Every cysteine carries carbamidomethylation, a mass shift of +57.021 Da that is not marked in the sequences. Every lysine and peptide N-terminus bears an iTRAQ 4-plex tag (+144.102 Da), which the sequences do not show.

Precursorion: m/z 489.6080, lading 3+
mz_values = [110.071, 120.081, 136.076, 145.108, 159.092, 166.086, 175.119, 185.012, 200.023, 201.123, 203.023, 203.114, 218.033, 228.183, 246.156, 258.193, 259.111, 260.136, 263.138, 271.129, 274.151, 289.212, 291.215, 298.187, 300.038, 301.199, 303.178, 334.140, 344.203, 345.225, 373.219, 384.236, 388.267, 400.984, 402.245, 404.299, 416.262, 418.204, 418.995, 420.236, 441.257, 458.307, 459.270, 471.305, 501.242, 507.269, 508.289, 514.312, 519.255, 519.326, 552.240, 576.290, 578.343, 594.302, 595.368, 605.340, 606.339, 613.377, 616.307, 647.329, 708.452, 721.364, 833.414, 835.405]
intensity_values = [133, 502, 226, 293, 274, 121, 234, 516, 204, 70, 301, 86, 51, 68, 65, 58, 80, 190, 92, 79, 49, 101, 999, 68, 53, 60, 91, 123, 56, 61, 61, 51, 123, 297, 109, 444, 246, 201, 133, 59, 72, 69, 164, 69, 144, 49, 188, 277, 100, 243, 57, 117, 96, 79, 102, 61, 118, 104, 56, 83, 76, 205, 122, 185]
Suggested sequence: IGSGFDNIDIK
Probability: 0.99
Also possible: none
Chemical formula: C60[13C]6H107N15[15N]2O20
Error: +0.1 ppm
Backbone bonds with an ion: 9 of 10
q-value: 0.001
From protein: C-terminal-binding protein 1 (Ctbp1, O88712)
Organism: Mus musculus
Neutral mass: 1465.802 Da
Order taken from the database: G2-S3
Peak assignments:
m/z 291.215: y1
m/z 120.081: Imm-F
m/z 404.299: y2
m/z 145.108: tag ion
m/z 519.326: y3
m/z 721.364: b6
m/z 835.405: b7
m/z 459.270: b4
m/z 606.339: b5
m/z 402.245: b3
m/z 578.343: a5
m/z 441.257: b4-H2O
m/z 258.193: b1
m/z 384.236: b3-H2O

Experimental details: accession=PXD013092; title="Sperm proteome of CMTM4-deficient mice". The sample originates from Mus musculus. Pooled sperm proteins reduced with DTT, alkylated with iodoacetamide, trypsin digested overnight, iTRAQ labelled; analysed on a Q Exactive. The sample: material: sperm; itraq mix: Cmtm4 knockout and wild type. Protein cleavage by trypsin. Spectrometer: Q Exactive.